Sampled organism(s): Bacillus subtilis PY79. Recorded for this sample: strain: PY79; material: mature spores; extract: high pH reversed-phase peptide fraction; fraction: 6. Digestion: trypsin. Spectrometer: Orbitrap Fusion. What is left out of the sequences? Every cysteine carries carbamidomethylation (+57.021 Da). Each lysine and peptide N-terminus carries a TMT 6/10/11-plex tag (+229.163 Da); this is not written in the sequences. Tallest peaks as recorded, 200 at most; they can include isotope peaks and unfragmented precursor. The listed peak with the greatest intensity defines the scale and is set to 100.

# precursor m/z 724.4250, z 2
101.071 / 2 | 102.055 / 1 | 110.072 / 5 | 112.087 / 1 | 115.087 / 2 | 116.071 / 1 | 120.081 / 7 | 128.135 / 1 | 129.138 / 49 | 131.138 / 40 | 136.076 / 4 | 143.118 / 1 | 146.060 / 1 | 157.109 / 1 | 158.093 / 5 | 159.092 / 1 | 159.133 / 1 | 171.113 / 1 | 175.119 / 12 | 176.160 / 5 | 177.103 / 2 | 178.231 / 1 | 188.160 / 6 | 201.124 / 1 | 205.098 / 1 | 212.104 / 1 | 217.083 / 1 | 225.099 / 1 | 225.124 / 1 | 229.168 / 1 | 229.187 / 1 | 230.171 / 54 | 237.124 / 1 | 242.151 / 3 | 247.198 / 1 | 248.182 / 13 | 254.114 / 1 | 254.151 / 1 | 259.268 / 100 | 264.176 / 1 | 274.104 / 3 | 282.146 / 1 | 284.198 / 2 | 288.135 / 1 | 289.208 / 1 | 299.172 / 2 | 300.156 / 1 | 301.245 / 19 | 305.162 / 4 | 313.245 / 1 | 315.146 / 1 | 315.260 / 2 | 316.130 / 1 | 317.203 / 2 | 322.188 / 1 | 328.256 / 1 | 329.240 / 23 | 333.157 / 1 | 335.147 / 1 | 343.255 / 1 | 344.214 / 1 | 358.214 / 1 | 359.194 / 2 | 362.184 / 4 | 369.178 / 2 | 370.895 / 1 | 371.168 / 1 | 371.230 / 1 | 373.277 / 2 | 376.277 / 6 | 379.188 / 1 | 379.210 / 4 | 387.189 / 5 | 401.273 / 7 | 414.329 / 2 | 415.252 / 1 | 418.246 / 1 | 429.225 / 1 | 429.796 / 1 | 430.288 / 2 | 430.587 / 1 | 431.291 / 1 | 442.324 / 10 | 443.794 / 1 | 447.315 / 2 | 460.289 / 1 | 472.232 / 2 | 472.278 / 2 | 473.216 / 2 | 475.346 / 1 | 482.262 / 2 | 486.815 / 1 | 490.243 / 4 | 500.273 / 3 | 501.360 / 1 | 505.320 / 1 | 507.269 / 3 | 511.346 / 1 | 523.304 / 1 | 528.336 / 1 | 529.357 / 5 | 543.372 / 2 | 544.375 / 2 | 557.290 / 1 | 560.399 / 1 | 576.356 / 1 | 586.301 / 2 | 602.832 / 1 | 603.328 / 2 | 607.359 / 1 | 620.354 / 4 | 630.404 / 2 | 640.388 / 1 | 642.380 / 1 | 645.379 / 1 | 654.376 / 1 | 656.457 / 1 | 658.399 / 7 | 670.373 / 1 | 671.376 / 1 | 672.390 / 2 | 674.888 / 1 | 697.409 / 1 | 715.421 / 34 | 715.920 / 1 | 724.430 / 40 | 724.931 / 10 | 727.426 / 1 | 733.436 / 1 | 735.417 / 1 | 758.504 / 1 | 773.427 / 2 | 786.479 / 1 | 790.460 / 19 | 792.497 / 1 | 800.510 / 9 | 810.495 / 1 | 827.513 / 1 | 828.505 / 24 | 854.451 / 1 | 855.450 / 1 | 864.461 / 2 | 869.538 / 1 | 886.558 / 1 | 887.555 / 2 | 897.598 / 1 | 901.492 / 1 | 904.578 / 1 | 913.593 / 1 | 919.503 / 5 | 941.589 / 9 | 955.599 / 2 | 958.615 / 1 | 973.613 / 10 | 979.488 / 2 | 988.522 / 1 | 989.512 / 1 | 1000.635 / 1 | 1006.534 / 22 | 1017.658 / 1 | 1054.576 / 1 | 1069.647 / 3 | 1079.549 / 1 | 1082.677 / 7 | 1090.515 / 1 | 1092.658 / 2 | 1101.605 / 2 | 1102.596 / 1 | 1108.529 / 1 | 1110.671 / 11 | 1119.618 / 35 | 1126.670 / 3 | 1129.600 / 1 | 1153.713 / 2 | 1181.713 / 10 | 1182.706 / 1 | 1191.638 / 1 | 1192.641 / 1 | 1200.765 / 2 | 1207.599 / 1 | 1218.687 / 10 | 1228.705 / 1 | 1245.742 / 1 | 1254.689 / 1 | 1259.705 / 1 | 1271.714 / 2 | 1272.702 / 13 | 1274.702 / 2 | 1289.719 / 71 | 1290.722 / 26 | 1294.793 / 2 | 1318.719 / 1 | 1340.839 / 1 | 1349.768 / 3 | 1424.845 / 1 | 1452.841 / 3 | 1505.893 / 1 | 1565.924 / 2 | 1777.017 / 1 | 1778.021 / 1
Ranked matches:
1. VISEGILQGFR | 0.99
PTMs: only the fixed ones | Mass error: -3.0 ppm | Matched intensity: 53% | Bonds covered: 10 of 10 | Protein's organism: Bacillus subtilis | Measured neutral mass: 1446.835 Da | Order taken from the database: none
Labelled peaks: y(1) +R 175.12 | y(2) +F 322.19 | y(3) +G 379.21 | y(4) +Q 507.27 | y(5) +L 620.35 | y(6) +I 733.44 | y(7) +G 790.46 | y(8) +E 919.50 | y(9) +S 1006.53 | y(10) +I 1119.62 | b(1) +V 329.24 | b(2) +I 442.32 | b(3) +S 529.36 | b(4) +E 658.40 | b(5) +G 715.42 | b(6) +I 828.51 | b(7) +L 941.59 | b(8) +Q 1069.65 | b(9) +G 1126.67 | y(1)-18 157.11 | y(1)-17 158.09 | y(2)-17 305.16 | y(3)-17 362.18 | y(4)-17 490.24 | y(5)-17 603.33 | y(7)-17 773.43 | y(8)-18 901.49 | y(9)-18 988.52 | y(9)-17 989.51 | y(10)-18 1101.61 | b(3)-18 511.35 | b(4)-18 640.39 | b(5)-18 697.41 | b(6)-18 810.50 | a(1) 301.25 | a(2) 414.33 | a(3) 501.36 | a(4) 630.40 | a(6) 800.51 | a(7) 913.59 | precursor(2+) 724.43 | internal-SEG 274.10 | internal-EGI-18 282.15 | internal-GIL 284.20 | internal-LQG 299.17 | internal-EGI 300.16 | internal-QGF 333.16 | internal-ISEG 387.19 | imm. Q 101.07 | imm. E 102.06 | imm. R-17 112.09 | imm. F 120.08 | whole tag 230.17 | reporter 128.14 | reporter 129.14 | reporter 131.14 | precursor(2+) isotope 724.93